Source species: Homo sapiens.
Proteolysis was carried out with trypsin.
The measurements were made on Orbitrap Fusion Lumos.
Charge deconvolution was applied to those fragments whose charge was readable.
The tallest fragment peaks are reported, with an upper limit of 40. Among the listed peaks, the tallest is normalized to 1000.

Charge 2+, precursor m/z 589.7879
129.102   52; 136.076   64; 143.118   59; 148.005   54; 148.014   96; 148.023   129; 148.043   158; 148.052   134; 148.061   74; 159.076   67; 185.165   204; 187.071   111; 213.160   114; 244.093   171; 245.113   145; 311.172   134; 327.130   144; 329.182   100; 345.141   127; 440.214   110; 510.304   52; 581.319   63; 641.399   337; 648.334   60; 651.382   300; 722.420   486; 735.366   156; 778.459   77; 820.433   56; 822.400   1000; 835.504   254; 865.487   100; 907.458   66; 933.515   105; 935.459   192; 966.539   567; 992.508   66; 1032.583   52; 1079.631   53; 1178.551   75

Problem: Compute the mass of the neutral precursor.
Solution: Computed: 1177.561 Da. Method: (m/z − 1.00728) × 2.

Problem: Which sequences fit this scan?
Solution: ADGISSTFSQR(+10.01)
Posterior probability: 99%

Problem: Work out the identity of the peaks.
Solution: {"a2": 159.076, "b2": 187.071, "b3": 244.093, "y5": 648.334, "y6": 735.366, "y7": 822.400, "y9": 992.508}

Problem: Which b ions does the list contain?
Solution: b2 and b3.

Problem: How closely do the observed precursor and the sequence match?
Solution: The calculated m/z comes out at 589.7874, for an error of +0.8 ppm.